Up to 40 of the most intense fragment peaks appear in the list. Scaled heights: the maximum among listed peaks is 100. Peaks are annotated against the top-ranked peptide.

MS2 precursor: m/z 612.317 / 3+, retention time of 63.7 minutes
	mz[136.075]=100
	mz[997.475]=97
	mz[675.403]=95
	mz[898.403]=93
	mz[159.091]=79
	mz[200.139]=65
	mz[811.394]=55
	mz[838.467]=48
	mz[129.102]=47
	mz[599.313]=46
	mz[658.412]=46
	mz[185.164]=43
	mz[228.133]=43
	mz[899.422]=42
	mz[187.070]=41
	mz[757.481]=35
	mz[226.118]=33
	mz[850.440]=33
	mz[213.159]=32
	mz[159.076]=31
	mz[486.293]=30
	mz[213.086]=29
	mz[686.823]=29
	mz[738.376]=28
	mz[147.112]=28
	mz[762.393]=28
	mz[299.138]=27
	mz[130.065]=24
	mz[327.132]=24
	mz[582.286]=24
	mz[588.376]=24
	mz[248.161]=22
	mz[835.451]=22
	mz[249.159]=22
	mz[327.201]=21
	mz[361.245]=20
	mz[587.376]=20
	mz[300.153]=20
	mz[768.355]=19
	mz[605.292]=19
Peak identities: 147.112 y1 +K | 248.161 y2 +T | 361.245 y3 +I | 588.376 y5 +QV | 675.403 y6 +S | 838.467 y7 +Y | 599.313 b5 | 811.394 b7 +PD | 997.475 b8 +W | 129.102 y1-H2O | 226.118 b2-NH3 | 582.286 b5-NH3 | 185.164 int VI-CO | 200.139 int NL-CO | 213.086 int PD | 213.159 int VI | 228.133 int NL | 136.075 Y immonium | 159.091 W immonium
Peptide candidates:
1. KNENLPDWYSQVITK - near certain, 99%
Elemental formula: C83H127N21O26
Theoretical neutral mass: 1833.9261 Da
Matched intensity: 59%
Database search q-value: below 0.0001
Source protein: Bifunctional glutamate/proline--tRNA ligase (A0A7M7QFY7)
Position in protein: 1207-1221
Protein's organism: Nasonia vitripennis
Order not shown by the fragments: K1-L5, P6-D7, Q11-V12

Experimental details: The sample under study is from Nasonia vitripennis. Tissues crushed in liquid nitrogen, lysed in PBS with 0.1% SDS and protease inhibitors; 15 µg short-run SDS-PAGE, single band in-gel reduced, alkylated, trypsin-digested; label-free nanoLC-MS/MS on Q Exactive HF. Digestion of the proteins employed trypsin. Acquired on Q Exactive HF.